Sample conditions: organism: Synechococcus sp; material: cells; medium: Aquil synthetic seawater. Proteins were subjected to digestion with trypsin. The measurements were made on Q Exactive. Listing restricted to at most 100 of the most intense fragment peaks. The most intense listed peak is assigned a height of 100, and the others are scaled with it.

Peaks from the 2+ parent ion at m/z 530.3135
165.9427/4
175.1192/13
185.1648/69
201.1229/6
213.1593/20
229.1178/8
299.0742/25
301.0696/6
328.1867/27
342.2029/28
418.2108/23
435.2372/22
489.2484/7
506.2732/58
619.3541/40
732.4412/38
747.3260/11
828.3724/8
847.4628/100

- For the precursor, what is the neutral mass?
  First m/z − 1.00728, then × 2: 1058.612 Da.

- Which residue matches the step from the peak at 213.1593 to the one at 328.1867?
  Gap of 115.0274 observed, consistent with residue mass 115.0269 for aspartate (D).

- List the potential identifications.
  VIDLLAPYR
Match confidence: high

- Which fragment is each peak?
  - y7, 847.4628
- a2, 185.1648
- y4, 506.2732
- y5, 619.3541
- y6, 732.4412
- int(IDL), 342.2029
- b3, 328.1867
- y3-NH3, 418.2108
- y3, 435.2372
- b2, 213.1593
- y1, 175.1192
- int(ID), 229.1178
- y4-NH3, 489.2484
- int(ID-CO), 201.1229

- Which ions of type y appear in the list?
  y1, y3, y4, y5, y6 and y7.

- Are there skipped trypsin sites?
  There are none.